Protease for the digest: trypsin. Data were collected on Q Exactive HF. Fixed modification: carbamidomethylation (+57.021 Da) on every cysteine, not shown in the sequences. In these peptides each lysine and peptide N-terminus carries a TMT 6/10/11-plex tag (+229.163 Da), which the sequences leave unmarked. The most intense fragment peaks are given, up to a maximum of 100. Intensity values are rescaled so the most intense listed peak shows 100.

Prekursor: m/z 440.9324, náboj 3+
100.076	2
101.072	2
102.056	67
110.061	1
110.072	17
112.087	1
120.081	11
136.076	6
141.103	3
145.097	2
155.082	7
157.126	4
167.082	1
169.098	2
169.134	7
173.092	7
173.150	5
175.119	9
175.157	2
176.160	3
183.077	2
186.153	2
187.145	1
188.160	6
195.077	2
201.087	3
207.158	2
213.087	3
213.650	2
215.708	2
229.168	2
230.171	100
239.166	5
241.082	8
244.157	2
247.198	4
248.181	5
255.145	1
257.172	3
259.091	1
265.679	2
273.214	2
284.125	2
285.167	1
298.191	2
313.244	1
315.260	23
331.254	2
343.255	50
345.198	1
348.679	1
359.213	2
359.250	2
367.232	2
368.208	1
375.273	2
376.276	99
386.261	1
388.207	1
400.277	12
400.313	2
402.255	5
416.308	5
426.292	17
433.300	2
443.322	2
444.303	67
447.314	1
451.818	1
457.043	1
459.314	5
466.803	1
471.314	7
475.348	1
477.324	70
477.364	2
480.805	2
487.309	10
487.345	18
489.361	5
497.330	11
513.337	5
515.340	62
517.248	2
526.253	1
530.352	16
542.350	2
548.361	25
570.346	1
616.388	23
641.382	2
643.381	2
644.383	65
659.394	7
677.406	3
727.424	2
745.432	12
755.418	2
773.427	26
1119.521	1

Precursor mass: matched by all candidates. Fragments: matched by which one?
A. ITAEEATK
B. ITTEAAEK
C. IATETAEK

It's A: ITAEEATK. Match counts for b and y ions: 10 for A, 4 for B and 6 for C.

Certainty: 99%
Peaks accounted for: y1 = 376.276 | y2 = 477.324 | y2^2+ = 239.166 | y3 = 548.361 | y4 = 677.406 | b1 = 343.255 | b2 = 444.303 | b3 = 515.340 | b4 = 644.383 | b5 = 773.427 | y1-NH3 = 359.250 | y2-H2O = 459.314 | y3-H2O = 530.352 | y3-H2O^2+ = 265.679 | y4-H2O = 659.394 | b2-H2O = 426.292 | b3-H2O = 497.330 | b5-H2O = 755.418 | a1 = 315.260 | a2 = 416.308 | a3 = 487.345 | a4 = 616.388 | a5 = 745.432 | int TA-CO = 145.097 | int TA-H2O = 155.082 | int TA = 173.092 | int AE-H2O = 183.077 | int AE = 201.087 | int EE-H2O = 241.082 | int EE = 259.091 | imm E = 102.056 | cleaved tag = 230.171